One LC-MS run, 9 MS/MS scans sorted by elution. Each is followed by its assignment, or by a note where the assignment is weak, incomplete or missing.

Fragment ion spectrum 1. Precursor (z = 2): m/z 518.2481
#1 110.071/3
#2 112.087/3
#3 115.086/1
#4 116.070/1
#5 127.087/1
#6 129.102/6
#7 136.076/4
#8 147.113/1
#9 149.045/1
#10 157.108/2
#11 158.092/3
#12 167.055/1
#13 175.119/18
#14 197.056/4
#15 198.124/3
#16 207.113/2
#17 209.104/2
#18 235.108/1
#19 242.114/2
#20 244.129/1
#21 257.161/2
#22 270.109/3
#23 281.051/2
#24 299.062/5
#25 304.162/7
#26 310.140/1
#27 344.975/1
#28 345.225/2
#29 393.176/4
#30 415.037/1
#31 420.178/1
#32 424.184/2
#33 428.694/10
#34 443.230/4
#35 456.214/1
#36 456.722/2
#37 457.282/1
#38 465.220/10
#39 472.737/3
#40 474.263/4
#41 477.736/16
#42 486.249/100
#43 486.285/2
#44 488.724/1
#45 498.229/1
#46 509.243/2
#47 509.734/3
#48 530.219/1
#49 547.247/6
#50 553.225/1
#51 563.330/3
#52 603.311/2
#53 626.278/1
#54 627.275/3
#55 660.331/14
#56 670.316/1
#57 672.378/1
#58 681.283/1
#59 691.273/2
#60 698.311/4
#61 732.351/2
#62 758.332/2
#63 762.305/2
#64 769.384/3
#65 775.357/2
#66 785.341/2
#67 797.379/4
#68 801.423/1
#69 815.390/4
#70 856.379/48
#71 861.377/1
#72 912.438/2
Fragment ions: y1 +R 175.119, y3 +AV 345.225, y4 +E 474.263, y5 +E 603.311, y6 +E 732.351, b5 691.273, b6 +A 762.305, b7 +V 861.377, y1-H2O 157.108, y1-NH3 158.092, y2-NH3 257.161, y7-CH4SO 815.390, b4-CH4SO 498.229, b5-CH4SO 627.275, b6-CH4SO 698.311, b7-CH4SO 797.379, precursor-CH4SO²⁺ 486.249, precursor-H2O²⁺ 509.243, precursor-NH3²⁺ 509.734, imm(R-NH3) 112.087
Top candidate: RM[Oxidation]EEEAVR 90%
Error: +0.1 ppm
Bonds covered: 6 of 7
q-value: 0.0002

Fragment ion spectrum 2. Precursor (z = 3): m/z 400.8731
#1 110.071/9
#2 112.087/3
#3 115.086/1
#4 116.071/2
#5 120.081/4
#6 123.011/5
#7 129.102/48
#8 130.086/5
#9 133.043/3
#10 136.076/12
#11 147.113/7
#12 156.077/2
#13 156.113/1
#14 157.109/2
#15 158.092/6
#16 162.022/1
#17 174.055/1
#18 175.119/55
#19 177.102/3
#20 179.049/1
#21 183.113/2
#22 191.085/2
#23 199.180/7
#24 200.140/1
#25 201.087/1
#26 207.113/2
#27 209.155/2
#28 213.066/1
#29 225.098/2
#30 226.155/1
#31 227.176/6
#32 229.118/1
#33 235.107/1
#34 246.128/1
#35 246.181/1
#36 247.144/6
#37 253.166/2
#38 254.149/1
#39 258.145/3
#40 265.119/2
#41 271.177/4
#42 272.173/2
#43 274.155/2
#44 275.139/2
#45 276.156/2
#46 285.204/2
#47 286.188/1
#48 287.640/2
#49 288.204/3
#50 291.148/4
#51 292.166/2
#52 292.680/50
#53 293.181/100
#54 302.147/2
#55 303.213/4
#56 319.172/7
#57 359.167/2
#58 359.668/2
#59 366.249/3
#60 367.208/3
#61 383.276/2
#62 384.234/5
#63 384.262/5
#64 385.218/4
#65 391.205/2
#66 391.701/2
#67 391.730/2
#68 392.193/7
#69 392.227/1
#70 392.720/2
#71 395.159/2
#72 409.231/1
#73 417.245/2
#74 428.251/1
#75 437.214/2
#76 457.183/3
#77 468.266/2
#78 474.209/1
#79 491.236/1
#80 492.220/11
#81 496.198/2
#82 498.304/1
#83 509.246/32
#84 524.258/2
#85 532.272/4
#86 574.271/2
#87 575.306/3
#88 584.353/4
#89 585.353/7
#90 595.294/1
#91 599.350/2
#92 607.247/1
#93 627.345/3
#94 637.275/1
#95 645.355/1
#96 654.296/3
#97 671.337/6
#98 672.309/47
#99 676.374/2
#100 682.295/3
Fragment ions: -
Top candidate: unknown

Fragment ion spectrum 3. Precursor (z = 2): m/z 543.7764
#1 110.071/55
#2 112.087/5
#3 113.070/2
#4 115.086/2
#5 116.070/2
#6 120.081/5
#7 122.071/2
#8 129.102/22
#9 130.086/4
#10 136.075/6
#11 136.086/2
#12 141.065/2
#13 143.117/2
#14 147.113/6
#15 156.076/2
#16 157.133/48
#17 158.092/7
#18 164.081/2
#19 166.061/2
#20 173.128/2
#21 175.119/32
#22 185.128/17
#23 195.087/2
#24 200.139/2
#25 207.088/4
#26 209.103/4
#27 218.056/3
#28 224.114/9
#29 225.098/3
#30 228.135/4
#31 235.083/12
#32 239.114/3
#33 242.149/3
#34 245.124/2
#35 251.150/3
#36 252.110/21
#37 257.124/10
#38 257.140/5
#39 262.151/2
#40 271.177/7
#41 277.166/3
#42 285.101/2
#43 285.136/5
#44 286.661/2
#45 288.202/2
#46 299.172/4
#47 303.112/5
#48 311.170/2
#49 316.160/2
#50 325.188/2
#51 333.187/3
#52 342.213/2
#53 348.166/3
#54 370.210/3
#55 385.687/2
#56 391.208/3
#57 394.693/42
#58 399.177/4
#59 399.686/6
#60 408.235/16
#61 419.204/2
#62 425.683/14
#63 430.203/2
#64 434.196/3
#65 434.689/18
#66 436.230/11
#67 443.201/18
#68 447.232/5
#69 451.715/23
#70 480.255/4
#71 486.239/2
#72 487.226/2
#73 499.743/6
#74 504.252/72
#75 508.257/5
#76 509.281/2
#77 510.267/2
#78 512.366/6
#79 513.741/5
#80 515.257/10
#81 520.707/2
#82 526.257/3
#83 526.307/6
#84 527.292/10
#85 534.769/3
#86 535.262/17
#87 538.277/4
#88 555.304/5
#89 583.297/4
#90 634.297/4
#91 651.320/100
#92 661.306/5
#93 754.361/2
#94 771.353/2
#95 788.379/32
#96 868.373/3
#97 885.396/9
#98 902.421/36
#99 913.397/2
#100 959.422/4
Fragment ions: y1 +R 175.119, y2 +S 262.151, y3 +A 333.187, y4 +N 447.232, y5 +G 504.252, y6 +F 651.320, y7 +H 788.379, y7²⁺ 394.693, y8 +N 902.421, y8²⁺ 451.715, y9²⁺ +I 508.257, b2 +AI 185.128, b3 +N 299.172, b4 +H 436.230, b5 +F 583.297, b7 +GN 754.361, y1-NH3 158.092, y2-NH3 245.124, y3-NH3 316.160, y4-NH3 430.203, y5-H2O 486.239, y5-NH3 487.226, y6-NH3 634.297, y7-NH3 771.353, y7-H2O²⁺ 385.687, y8-NH3 885.396, y8-NH3²⁺ 443.201, y9-NH3²⁺ 499.743, b4-NH3 419.204, a2 157.133, a3 271.177, a4 408.235, a5 555.304, precursor-H2O²⁺ 534.769, precursor-NH3²⁺ 535.262, internal IN-CO 200.139, internal NH-CO 224.114, internal IN 228.135, internal NH 252.110, internal HF-CO 257.140, internal HF 285.136, internal NHF 399.177, imm(H) 110.071, imm(R-NH3) 112.087, imm(F) 120.081
Top candidate: AINHFGNASR 99%
Error: +1.5 ppm
Bonds covered: 9 of 9
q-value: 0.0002

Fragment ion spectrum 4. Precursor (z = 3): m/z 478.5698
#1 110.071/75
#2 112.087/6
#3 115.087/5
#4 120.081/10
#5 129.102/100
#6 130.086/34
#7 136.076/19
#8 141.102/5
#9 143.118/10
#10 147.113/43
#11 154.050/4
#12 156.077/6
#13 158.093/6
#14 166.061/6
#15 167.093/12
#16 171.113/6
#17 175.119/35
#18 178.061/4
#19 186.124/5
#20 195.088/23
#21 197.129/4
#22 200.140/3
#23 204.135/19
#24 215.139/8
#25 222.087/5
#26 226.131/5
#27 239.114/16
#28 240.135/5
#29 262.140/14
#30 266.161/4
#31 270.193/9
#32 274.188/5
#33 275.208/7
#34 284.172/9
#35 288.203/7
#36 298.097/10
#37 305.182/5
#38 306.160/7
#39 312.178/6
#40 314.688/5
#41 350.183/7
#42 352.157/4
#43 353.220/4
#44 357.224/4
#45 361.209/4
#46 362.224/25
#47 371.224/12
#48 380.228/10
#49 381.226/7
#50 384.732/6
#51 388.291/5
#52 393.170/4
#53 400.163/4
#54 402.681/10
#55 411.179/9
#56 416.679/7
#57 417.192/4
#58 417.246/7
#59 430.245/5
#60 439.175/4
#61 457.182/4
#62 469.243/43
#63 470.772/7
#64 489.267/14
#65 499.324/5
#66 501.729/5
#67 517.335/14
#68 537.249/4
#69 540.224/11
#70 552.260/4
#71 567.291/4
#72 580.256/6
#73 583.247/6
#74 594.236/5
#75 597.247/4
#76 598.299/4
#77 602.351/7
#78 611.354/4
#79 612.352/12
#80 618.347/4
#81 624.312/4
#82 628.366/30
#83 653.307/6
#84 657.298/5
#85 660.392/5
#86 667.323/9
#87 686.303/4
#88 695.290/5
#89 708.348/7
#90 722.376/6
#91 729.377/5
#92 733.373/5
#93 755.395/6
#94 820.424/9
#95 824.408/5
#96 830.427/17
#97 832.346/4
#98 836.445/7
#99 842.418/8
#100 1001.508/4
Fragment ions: y1 +K 147.113, y2 +D 262.140, y3 +V 361.209, y5 +GA 489.267, y6 +I 602.351, y9 +FDH 1001.508, y11²⁺ +GH 598.299, b2 +TH 239.114, b5 +GHF 580.256, b6 +D 695.290, b7 +H 832.346, b7²⁺ 416.679, b9²⁺ +IG 501.729, b10²⁺ +A 537.249, y1-H2O 129.102, y1-NH3 130.086, y7-NH3 722.376, internal HFD 400.163, internal GHFD 457.182, imm(H) 110.071, imm(F) 120.081
Top candidate: THGHFDHIGAVDK 99%
Error: +2.0 ppm
Bonds covered: 10 of 12
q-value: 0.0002

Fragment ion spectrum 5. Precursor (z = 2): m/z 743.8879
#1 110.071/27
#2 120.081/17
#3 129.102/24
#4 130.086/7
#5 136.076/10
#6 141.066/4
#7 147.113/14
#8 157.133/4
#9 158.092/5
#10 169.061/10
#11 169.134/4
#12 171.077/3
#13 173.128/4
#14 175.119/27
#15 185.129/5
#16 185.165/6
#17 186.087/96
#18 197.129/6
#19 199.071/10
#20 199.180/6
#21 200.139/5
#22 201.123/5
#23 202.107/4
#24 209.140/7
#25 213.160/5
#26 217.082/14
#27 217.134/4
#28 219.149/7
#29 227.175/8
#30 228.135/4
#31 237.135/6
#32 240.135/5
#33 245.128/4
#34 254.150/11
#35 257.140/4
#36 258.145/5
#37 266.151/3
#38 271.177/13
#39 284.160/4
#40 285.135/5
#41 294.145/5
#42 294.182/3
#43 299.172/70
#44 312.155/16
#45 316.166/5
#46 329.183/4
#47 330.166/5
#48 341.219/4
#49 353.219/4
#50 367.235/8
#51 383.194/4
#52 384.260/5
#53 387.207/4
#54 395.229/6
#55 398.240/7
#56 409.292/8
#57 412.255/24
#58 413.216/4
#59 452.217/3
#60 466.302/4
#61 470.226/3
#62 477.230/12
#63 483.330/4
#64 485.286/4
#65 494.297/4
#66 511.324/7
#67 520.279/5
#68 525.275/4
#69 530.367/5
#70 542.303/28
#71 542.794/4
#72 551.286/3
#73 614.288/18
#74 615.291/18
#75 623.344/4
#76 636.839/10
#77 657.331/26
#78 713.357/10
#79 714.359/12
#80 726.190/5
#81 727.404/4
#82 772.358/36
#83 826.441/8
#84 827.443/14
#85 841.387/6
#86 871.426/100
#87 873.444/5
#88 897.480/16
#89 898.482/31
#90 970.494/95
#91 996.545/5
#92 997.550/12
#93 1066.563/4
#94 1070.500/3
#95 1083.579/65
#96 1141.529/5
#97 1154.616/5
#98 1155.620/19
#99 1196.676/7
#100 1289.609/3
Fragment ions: y1 +K 147.113, y5 477.230, y6 +H 614.288, y7 +V 713.357, y8 +I 826.441, y9 +A 897.480, y10 +V 996.545, y11 +S 1083.579, y12 +A 1154.616, b2 +ES 217.082, b3 +I 330.166, y1-H2O 129.102, y1-NH3 130.086, y2-H2O 258.145, b2-H2O 199.071, b3-H2O 312.155, b4-H2O 383.194, b5-H2O 470.226, internal ASVA 329.183, imm(H) 110.071, y6 M+1 615.291, y7 M+1 714.359, y8 M+1 827.443, y9 M+1 898.482, y10 M+1 997.550, y12 M+1 1155.620
Top candidate: ESIASVAIVHGGSEK selected as M+3 90%
Bonds covered: 10 of 14

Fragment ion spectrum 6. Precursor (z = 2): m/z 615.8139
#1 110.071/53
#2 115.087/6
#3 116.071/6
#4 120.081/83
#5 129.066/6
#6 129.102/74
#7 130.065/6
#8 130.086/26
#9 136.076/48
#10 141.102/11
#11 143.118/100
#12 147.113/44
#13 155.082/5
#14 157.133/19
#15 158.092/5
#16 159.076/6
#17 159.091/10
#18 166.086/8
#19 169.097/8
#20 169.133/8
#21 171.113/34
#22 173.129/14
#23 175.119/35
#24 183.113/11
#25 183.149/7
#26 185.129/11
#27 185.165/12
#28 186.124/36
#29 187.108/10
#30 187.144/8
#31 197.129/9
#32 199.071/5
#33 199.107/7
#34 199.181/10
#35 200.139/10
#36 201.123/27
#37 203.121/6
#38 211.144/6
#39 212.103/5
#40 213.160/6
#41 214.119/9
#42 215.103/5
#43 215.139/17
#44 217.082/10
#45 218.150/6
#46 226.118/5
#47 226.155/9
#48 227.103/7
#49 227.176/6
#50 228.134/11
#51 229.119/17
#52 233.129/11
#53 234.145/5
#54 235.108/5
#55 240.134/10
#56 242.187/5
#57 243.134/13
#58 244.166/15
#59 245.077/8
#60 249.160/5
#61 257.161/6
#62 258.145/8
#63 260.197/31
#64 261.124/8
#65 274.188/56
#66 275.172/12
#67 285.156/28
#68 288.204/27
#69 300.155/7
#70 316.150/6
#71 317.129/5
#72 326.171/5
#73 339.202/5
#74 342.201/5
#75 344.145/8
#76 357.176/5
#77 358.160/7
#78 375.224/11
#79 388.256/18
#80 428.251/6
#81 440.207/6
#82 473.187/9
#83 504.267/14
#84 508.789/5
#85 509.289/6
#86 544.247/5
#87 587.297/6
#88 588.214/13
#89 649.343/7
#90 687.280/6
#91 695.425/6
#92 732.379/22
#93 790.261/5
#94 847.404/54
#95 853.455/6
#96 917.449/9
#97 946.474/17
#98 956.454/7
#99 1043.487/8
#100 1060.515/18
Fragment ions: y1 +K 147.113, y2 +I 260.197, y3 +D 375.224, y4 +E 504.267, y6 +DI 732.379, y7 +D 847.404, y8 +V 946.474, y9 +N 1060.515, b2 +GL 171.113, b3 +N 285.156, y1-H2O 129.102, y1-NH3 130.086, y2-H2O 242.187, y9-NH3 1043.487, a2 143.118, a3 257.161, internal DDI 344.145, internal DIE 358.160, internal DDIE 473.187
Top candidate: GLNVDDIEDIK 99%
Error: -0.6 ppm
Bonds covered: 8 of 10
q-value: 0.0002

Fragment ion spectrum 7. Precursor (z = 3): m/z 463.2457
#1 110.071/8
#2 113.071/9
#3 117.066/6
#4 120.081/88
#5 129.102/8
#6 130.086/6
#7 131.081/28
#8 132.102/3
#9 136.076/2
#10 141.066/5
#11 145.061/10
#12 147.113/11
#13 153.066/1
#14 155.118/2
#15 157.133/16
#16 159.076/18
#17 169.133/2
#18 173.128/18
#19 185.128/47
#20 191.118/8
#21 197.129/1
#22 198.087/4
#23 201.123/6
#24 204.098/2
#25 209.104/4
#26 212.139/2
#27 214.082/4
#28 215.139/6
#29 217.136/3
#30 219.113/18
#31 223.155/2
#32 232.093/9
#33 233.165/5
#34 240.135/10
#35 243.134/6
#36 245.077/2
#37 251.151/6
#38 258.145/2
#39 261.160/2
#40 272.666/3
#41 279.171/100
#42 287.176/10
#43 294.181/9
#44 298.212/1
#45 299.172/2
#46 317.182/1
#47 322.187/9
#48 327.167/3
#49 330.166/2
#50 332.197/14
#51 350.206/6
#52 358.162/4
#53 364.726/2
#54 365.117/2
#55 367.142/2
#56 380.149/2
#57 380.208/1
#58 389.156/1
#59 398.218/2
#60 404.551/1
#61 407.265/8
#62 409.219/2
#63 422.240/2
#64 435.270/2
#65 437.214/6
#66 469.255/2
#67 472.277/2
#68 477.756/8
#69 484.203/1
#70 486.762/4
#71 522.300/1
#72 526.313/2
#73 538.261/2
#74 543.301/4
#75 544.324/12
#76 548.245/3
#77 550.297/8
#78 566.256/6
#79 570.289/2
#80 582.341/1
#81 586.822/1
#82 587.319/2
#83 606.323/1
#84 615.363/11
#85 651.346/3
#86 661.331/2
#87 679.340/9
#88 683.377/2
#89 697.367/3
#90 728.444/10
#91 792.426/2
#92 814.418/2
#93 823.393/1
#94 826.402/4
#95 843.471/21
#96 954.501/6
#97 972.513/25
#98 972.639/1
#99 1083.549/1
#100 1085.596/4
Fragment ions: y1 +K 147.113, y2 +F 294.181, y3 +L 407.265, y4 +H 544.324, y4²⁺ 272.666, y5 +A 615.363, y6 +L 728.444, y6²⁺ 364.726, y7 +D 843.471, y7²⁺ 422.240, y8 +E 972.513, y8²⁺ 486.762, y9 +L 1085.596, y9²⁺ 543.301, y10²⁺ +S 586.822, b2 +AS 159.076, y1-H2O 129.102, y1-NH3 130.086, y4-H2O 526.313, y8-H2O 954.501, y8-H2O²⁺ 477.756, y11-H2O²⁺ 606.323, b2-H2O 141.066, b3-H2O 198.087, b9-H2O 826.402, a2 131.081, internal SG-CO 117.066, internal SG 145.061, internal LA-CO 157.133, internal SL-CO 173.128, internal LA 185.128, internal SL 201.123, internal AH 209.104, internal SGS-H2O 214.082, internal LE-CO 215.139, internal HL-CO 223.155, internal SGS 232.093, internal LF-CO 233.165, internal GSL-H2O 240.135, internal LE 243.134, internal ED 245.077, internal HL 251.151, internal GSL 258.145, internal LF 261.160, internal LAH 322.187, internal SLE 330.166, internal LED 358.162, internal HLF 398.218, internal LAHL 435.270, internal DLAH 437.214, internal AHLF 469.255, imm(H) 110.071, imm(F) 120.081, y10²⁺ M+1 587.319
Top candidate: ASGSLEDLAHLFK 99%
Error: +0.7 ppm
Bonds covered: 11 of 12
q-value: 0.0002

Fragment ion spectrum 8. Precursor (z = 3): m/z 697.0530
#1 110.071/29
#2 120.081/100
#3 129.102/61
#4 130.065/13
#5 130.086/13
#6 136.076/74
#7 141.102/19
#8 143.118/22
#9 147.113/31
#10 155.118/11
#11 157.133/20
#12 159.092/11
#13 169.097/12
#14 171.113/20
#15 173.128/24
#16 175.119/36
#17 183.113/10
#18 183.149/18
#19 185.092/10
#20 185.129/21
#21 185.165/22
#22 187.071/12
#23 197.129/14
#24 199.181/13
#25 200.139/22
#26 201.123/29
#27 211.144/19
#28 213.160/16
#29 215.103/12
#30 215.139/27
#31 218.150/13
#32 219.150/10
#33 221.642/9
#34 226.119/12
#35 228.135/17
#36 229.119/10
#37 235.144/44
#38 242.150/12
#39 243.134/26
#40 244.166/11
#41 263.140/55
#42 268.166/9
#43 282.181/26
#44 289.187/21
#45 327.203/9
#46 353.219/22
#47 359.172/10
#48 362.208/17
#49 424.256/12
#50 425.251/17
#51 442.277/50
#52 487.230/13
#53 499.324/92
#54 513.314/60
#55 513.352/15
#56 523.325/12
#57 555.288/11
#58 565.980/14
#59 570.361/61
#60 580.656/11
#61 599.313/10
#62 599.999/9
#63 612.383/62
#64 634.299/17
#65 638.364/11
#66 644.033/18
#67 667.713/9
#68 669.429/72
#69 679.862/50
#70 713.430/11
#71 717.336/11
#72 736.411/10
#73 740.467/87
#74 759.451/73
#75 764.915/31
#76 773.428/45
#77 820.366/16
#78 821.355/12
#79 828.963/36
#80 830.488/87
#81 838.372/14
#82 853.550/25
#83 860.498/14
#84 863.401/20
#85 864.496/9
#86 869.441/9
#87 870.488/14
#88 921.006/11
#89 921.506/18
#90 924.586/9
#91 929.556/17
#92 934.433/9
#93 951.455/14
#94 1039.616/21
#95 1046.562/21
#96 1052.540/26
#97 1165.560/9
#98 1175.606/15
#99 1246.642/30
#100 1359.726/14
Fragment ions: y1 +K 147.113, y2 +A 218.150, y3 +A 289.187, y5 +PL 499.324, y6 +A 570.361, y7 +V 669.429, y8 +A 740.467, y9 +L 853.550, y10 +A 924.586, y11 +D 1039.616, b2 +VY 263.140, b3 +V 362.208, y1-H2O 129.102, y1-NH3 130.086, y2-H2O 200.139, y2-NH3 201.123, a2 235.144, internal AVA 242.150, internal VAP 268.166, internal APL 282.181, internal APLA 353.219, imm(Y) 136.076
Top candidate: VYVANGVSC[Carbamidomethyl]VDALAVAPLAAK selected as M+1 65%; else VYVAN[Deamidated]GVSC[Carbamidomethyl]VDALAVAPLAAK 20%
Either deamidation, or the instrument picked a heavier isotope.
Organism: Dehalobacter restrictus

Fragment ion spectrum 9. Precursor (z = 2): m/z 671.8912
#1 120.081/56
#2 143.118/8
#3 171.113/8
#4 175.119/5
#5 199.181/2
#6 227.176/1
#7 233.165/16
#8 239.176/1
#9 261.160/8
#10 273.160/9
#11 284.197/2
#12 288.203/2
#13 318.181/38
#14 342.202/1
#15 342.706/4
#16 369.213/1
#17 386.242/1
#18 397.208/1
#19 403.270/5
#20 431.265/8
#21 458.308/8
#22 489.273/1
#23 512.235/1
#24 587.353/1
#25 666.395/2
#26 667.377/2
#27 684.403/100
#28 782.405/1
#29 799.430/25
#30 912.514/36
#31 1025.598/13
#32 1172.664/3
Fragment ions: y2 +VR[Methyl] 288.203, y4 +GI 458.308, y5 +E 587.353, y6 +P 684.403, y6²⁺ 342.706, y7 +D 799.430, y8 +I 912.514, y9 +I 1025.598, y10 +F 1172.664, b2 +GL 171.113, b3 +F 318.181, b4 +I 431.265, y6-H2O 666.395, y6-NH3 667.377, y7-NH3 782.405, a2 143.118, a4 403.270, internal II-CO 199.181, internal II 227.176, internal LF-CO 233.165, internal LF 261.160, internal IID 342.202, internal PEGI 397.208, internal FIID 489.273, imm(F) 120.081
Top candidate: GLFIIDPEGIVR[Methyl] 30%; else GLFIIDPE[Methyl]GIVR 30%
The site of the modification is ambiguous.

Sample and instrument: The proteins had been digested by trypsin. Instrument used: Orbitrap Exploris 480. Fragmentation used: HCD.